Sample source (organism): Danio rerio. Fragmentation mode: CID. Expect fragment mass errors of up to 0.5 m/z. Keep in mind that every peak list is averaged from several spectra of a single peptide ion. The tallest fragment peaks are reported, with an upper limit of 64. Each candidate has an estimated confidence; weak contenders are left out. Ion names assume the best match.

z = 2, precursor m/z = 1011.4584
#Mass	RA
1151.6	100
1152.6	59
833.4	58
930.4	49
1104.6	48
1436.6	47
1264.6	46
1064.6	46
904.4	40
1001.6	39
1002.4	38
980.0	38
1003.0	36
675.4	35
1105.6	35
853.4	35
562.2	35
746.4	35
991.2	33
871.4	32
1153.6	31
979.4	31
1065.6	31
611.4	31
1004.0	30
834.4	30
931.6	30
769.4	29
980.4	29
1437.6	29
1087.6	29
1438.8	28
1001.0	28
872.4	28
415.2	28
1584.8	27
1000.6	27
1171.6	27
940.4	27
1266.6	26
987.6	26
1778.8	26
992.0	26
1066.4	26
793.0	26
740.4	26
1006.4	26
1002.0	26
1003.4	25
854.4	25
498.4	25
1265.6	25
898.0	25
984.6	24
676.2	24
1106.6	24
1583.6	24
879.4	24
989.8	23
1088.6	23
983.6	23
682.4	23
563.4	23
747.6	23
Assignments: y4 (415.2), y5 +M(+15.99) (562.2), y6 +I (675.4), y7 +A (746.4), y8 +S (833.4), y9 +A (904.4), y10 +C(+57.02) (1064.6), y11 +S (1151.6), y12 +L (1264.6), y14 +GD (1436.6), y15 +F (1583.6), b8 (871.4), b17 (1778.8), b7-H2O (740.4), b8-H2O (853.4), b9-H2O (940.4), b11-H2O (1171.6), y8 isotope (834.4), y10 isotope (1065.6), y11 isotope (1152.6), y12 isotope (1265.6), y14 isotope (1437.6)
Hits: {"YFGAFGDLSC(+57.02)ASAIM(+15.99)GNPK": "99%"}
Theoretical neutral mass: 2020.9023 Da | Share of listed intensity explained: 41% | Bond coverage: 12 of 18 | Residues the ladder does not order: Y1-A4, G6-D7, G16-N17, P18-K19